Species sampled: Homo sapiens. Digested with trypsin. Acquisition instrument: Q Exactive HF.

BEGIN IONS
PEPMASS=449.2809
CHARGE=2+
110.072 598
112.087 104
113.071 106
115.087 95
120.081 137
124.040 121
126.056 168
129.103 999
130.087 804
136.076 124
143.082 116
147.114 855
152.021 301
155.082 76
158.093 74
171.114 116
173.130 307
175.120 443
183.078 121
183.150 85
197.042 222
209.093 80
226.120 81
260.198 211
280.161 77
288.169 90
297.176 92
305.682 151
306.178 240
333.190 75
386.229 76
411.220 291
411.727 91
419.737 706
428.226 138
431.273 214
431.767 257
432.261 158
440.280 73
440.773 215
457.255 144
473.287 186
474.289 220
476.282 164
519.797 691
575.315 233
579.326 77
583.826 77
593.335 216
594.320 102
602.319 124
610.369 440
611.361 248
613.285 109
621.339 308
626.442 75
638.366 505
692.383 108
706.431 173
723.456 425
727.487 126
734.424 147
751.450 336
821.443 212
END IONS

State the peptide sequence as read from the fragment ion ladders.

Given a precursor m/z of 449.2809 and a charge of 2+, the neutral mass equals 896.547 Da.

Starting from water plus a proton (19.018), the y series reads from the C-terminus:
y1 147.114: +128.096 = K
y2 260.198: +113.084 = L/I
y 626.442: +366.244 = unidentified residues
y 727.487: +101.045 = T
Remaining mass between the last y ion and MH+: 170.07 = Q with the terminal +42.01

The b ladder begins at 1.007 (a proton) and is read from the N-terminus:
b 428.226: +427.219 = unidentified residues
b 638.366: +210.140 = a gap, perhaps L/I + P
b 751.450: +113.084 = L/I
(MH+ - H2O) less the final b ion: 128.09 = K

Given the precursor mass, the b ion at 428.226 and the y ion at 626.442 break bonds that are 156.11 apart: R

Putting the steps together: [+42.0106]-QTR<gap 210.140>LK. This is not a full sequence. Mass does not tell L from I, so L stands for either.

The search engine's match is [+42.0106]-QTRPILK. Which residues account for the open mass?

210.140: PI, 210.137 by calculation
The peptide's calculated mass is 896.544 Da.

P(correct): 85%
Peak annotations: 129.103 [y1-H2O+], 147.114 [y1+], 130.087 [y1-NH3+], 638.366 [b5+], 610.369 [a5+], 723.456 [a6+], 751.450 [b6+], 621.339 [b5-NH3+], 440.773 [prec-NH3++], 260.198 [y2+], 734.424 [b6-NH3+], 428.226 [b3+], 727.487 [y6+], 143.082 [a1+], 112.087 [imm. R-NH3], 626.442 [y5+], 440.280 [prec-H2O++]